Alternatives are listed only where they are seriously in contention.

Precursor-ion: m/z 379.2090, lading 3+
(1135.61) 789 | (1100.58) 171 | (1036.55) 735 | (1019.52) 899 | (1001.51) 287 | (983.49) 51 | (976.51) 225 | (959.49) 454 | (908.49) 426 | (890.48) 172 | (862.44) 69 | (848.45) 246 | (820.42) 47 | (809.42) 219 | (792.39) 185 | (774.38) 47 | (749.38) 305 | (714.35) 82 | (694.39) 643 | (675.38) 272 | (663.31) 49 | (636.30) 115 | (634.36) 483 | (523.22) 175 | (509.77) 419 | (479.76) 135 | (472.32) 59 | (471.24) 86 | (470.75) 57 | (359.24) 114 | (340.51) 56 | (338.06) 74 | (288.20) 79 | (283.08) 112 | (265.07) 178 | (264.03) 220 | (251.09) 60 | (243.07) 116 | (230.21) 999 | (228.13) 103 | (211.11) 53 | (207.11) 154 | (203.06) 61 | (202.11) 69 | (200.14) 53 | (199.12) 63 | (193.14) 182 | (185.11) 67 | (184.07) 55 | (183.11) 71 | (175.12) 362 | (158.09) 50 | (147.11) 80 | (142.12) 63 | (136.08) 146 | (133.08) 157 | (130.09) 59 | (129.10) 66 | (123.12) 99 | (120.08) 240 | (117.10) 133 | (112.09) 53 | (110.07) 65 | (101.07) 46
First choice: VQVDAILALR with a calcium ion in place of two protons (+37.947 Da) (unlocalised)
Confidence: 90%
Identified fragments: {"175.12": "y1", "288.20": "y2", "359.24": "y3", "472.32": "y4", "809.42": "y7", "908.49": "y8", "1036.55": "y9", "228.13": "b2", "158.09": "y1-NH3", "792.39": "y7-NH3", "890.48": "y8-H2O", "1019.52": "y9-NH3", "509.77": "y9-H2O++", "211.11": "b2-NH3", "200.14": "a2", "1135.61": "prec", "101.07": "immonium Q", "112.09": "immonium R-NH3"}

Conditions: The sample was sourced from Danio rerio. The sample: material: larval heads. The digestion used trypsin. Instrument of acquisition: Q Exactive. The software merged each recognised isotope cluster into one peak at charge 1.